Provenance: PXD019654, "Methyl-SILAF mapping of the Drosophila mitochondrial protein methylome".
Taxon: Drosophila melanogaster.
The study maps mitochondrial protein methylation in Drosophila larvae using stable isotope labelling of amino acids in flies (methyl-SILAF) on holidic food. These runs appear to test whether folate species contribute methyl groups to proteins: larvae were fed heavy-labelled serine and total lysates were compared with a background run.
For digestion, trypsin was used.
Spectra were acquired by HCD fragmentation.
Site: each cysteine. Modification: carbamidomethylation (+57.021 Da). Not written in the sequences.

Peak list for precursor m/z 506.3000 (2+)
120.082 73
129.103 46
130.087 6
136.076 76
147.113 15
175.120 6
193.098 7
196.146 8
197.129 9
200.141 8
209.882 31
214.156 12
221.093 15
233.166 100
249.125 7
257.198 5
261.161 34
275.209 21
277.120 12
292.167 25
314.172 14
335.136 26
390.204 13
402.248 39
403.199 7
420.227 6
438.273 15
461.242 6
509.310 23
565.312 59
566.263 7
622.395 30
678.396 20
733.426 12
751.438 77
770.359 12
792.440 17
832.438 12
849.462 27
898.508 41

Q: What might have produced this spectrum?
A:
* LFELAYKK [99%]

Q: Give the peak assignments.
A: 147.113: y1 | 275.209: y2 | 438.273: y3 | 509.310: y4 | 622.395: y5 | 751.438: y6 | 898.508: y7 | 261.161: b2 | 390.204: b3 | 129.103: y1-H2O | 130.087: y1-NH3 | 257.198: y2-H2O | 733.426: y6-H2O | 233.166: a2 | 249.125: int FE-CO | 277.120: int FE | 292.167: int YK | 314.172: int ELA | 461.242: int FELA | 120.082: immonium F | 136.076: immonium Y
Another precursor seems to contribute: YGNLYGLGR, charge 2, m/z 506.77; its peaks: 175.120: y1 | 221.093: b2 | 335.136: b3 | 402.248: y4 | 565.312: y5 | 678.396: y6 | 792.440: y7 | 849.462: y8